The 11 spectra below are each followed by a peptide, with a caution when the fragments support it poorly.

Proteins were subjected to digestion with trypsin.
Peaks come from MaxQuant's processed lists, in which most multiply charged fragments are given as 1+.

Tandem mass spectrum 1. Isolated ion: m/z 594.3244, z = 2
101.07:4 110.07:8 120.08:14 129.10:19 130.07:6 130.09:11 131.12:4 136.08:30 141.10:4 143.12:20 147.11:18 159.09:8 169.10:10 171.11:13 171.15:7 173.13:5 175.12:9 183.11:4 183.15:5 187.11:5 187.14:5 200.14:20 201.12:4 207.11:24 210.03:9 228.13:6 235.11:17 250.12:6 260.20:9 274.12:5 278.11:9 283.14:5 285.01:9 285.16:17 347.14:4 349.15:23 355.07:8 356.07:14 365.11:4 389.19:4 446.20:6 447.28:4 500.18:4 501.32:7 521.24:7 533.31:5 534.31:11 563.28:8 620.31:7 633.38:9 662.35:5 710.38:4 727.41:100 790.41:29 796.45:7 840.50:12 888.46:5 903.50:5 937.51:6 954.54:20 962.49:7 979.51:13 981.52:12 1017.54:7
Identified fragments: y1 147.11; y4 521.24; y5 620.31; y7 790.41; y8 903.50; y9 1017.54; b2 171.11; b3 285.16; y1-H2O 129.10; y1-NH3 130.09; a2 143.12
Best candidate: AVNIGLVNEMK
Match probability: 99%
Other contenders: none
Matched intensity: 22%

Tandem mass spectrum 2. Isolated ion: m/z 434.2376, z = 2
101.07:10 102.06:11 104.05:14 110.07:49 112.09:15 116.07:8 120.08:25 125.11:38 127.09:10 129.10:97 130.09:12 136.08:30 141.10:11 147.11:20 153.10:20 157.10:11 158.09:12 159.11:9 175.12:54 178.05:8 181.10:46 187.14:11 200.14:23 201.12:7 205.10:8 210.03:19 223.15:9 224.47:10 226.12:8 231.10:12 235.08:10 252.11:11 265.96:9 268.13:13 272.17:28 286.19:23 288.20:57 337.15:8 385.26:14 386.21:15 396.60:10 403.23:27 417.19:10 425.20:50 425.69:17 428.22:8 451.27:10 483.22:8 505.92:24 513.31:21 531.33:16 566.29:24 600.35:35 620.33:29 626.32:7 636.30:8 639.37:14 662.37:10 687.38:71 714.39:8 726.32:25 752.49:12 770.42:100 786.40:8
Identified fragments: y1 175.12; y2 288.20; y3 385.26; y5 513.31; b2 226.12; b5 483.22; y1-NH3 158.09; b3-H2O 337.15; a1 101.07; imm E 102.06; imm R-NH3 112.09
Best candidate: QPEGAPLR
Match probability: 80%
Other contenders: EPGAQPIR (confidence 5%)
Another sequence also explains some of the peaks.

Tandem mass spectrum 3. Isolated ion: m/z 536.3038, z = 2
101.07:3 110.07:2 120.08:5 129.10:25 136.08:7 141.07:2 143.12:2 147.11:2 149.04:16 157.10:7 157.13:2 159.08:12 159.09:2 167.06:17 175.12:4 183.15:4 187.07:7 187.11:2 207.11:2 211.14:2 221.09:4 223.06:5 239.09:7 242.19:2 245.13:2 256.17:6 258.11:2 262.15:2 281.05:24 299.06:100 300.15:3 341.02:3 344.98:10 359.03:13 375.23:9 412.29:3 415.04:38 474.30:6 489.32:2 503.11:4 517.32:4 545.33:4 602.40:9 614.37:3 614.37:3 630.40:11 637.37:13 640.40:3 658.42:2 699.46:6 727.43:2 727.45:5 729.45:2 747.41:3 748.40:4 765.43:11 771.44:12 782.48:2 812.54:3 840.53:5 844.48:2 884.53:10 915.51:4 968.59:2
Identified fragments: y3 375.23; y5 545.33; y6 658.42; y7 729.45; y8 844.48; y9 915.51; b2 157.10; y6-H2O 640.40; a2 129.10
Best candidate: GVADALGLKLD
Match probability: 90%
Other contenders: none
Matched intensity: 12%

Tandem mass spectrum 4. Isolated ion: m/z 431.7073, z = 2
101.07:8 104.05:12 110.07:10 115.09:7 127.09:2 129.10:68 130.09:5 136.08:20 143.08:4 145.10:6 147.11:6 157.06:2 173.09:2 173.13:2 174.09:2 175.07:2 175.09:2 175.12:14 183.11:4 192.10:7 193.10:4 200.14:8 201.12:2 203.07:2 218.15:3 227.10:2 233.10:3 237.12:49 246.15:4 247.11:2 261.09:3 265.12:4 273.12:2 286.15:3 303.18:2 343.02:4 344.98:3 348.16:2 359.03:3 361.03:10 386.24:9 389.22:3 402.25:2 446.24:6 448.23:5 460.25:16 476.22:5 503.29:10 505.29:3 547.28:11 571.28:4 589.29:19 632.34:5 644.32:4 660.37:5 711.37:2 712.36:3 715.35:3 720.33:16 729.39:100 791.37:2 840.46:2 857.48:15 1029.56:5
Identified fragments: y1 175.12; y3 389.22; y4 460.25; y5 589.29; y6 720.33; y7 791.37; b2 143.08; y2-NH3 273.12; y5-H2O 571.28; a2 115.09; imm M 104.05
Best candidate: AAMEAVDR
Match probability: 99%
Other contenders: none
Matched intensity: 18%

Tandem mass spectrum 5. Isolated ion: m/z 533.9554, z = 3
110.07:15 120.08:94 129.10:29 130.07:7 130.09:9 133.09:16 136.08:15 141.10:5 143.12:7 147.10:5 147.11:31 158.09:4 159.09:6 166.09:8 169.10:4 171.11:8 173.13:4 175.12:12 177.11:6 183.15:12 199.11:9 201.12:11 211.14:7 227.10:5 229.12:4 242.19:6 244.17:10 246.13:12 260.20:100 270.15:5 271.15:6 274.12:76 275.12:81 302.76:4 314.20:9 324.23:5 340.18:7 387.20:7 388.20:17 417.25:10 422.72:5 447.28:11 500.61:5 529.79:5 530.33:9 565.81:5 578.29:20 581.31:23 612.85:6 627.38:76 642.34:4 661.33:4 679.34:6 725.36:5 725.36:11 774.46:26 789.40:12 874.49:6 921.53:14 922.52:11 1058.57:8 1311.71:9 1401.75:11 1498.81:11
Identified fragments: y1 175.12; y3 417.25; y4 530.33; y5 627.38; y5++ 314.20; y6 774.46; y7 921.53; y8 1058.57; y8++ 529.79; y11 1401.75; y12 1498.81; b2 199.11; b6 679.34; b6++ 340.18; y1-NH3 158.09; b6-H2O 661.33; a2 171.11; PLL internal 324.23; PELTH internal 578.29; PELTHF internal 725.36; imm H 110.07; imm F 120.08
Best candidate: TPELTHFFPLLER
Match probability: 99%
Other contenders: none
Matched intensity: 38%

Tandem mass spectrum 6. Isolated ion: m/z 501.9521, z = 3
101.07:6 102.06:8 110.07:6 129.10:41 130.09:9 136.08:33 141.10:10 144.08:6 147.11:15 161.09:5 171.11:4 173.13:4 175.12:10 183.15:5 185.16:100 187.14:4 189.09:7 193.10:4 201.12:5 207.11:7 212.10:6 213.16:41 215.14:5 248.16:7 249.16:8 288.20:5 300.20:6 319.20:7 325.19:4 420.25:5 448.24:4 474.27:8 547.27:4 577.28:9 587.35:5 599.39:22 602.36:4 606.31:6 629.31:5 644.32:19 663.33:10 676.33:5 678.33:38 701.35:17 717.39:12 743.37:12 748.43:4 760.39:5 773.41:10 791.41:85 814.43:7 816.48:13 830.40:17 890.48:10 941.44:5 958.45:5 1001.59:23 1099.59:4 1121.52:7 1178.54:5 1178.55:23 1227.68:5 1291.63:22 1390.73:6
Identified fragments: y1 147.11; y5 599.39; y5++ 300.20; y9 1099.59; b5 663.33; y1-H2O 129.10; y1-NH3 130.09; a2 249.16; imm E 102.06; imm Y 136.08
Best candidate: LYKEEIEPNLKK
Match probability: 90%
Other contenders: none
Matched intensity: 19%

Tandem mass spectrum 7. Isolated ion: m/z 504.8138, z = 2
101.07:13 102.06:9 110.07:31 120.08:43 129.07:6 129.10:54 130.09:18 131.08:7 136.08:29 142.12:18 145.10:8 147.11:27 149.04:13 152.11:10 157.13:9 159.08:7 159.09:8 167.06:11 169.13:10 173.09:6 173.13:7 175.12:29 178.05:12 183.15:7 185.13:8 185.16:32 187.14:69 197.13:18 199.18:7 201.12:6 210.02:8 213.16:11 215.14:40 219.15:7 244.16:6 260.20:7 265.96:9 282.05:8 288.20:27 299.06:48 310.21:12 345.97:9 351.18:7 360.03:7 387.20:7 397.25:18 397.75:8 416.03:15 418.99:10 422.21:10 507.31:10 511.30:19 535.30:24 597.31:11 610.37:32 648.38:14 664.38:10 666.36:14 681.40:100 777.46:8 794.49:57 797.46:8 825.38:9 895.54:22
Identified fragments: y1 147.11; y2 260.20; y3 397.25; y4 511.30; y5 610.37; y6 681.40; y7 794.49; y7++ 397.75; y8 895.54; b2 215.14; y1-H2O 129.10; y1-NH3 130.09; y6-NH3 664.38; y7-NH3 777.46; b2-H2O 197.13; b3-H2O 310.21; a2 187.14; IA-CO internal 157.13; IA internal 185.13; VNH internal 351.18; AVNH internal 422.21; imm H 110.07
Best candidate: LTIAVNHLK
Match probability: 99%
Other contenders: none
Matched intensity: 51%

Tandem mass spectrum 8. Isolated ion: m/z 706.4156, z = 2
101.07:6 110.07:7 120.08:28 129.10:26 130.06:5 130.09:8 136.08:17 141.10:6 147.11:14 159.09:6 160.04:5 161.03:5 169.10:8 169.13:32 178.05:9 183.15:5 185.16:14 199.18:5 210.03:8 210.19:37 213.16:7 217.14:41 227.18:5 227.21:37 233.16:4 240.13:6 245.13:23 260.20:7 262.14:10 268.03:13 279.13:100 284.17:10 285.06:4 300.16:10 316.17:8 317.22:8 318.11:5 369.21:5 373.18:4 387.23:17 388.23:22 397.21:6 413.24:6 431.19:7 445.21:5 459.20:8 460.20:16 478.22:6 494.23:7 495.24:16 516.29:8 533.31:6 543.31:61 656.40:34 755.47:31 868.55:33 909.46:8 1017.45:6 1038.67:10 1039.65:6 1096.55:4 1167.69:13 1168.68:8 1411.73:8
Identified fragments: y1 147.11; y2 260.20; y3 317.22; y5 543.31; y6 656.40; y7 755.47; y8 868.55; y10 1038.67; y11 1167.69; b2 245.13; b4 431.19; y1-H2O 129.10; y1-NH3 130.09; a2 217.14; EGL internal 300.16; MEG internal 318.11; LPEG internal 397.21; EGLL internal 413.24
Best candidate: LMEGLLVLPEGLK
Match probability: 99%
Other contenders: none
Matched intensity: 37%

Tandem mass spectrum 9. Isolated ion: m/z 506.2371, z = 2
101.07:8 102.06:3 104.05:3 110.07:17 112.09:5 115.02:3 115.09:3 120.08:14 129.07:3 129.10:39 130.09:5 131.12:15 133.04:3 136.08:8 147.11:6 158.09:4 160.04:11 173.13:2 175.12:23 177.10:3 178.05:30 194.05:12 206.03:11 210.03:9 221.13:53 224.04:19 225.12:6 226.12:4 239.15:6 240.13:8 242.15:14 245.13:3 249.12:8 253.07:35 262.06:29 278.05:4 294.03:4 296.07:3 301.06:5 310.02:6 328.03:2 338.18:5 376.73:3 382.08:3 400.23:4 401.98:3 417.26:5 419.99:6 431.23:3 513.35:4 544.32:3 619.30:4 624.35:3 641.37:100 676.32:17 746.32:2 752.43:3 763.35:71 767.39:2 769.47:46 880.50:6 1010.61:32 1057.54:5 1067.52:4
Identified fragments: y1 175.12; y5 619.30; y6 676.32; y7 763.35; b2 249.12; y1-NH3 158.09; y7-NH3 746.32; a2 221.13; imm Q 101.07; imm M 104.05; imm R-NH3 112.09; imm F 120.08
Best candidate: TFSGGMQQR
Match probability: 99%
Other contenders: none
Matched intensity: 27%

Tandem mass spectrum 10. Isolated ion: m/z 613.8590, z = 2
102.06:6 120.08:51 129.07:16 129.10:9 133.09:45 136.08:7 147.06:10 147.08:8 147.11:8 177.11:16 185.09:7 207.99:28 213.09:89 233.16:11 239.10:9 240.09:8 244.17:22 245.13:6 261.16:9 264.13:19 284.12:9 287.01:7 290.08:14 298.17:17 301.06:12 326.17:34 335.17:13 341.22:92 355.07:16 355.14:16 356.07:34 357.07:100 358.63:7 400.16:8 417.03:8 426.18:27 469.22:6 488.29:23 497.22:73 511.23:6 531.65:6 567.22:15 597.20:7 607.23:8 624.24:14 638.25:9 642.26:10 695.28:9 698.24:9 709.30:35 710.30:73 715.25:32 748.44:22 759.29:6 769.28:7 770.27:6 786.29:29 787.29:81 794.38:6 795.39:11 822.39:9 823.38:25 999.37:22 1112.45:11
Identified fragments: b2 213.09; a2 185.09
Best candidate: [Gln->pyro-Glu]-QTVATALTGLLR
Match probability: 40%
Other contenders: none

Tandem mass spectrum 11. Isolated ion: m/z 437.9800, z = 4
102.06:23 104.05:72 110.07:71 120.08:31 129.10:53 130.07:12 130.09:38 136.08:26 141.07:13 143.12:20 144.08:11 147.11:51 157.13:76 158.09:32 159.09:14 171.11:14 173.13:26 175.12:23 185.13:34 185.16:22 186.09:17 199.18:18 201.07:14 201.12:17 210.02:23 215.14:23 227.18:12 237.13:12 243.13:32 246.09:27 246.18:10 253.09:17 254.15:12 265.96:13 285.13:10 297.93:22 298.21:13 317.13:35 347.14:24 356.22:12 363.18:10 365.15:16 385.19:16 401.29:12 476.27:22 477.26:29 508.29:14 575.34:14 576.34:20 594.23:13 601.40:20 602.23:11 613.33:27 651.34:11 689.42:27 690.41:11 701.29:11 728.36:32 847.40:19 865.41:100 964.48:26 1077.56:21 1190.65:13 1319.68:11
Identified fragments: y1 147.11; y2 246.18; y4 476.27; y5 613.33; y6 728.36; y7 865.41; y8 964.48; y9 1077.56; y10 1190.65; b2 246.09; b3 317.13; y1-H2O 129.10; y1-NH3 130.09; y7-H2O 847.40; y11-H2O++ 651.34; IEL internal 356.22; imm E 102.06; imm M 104.05; imm H 110.07
Best candidate: MNAIELLVHDHETVK
Match probability: 99%
Other contenders: none
Matched intensity: 43%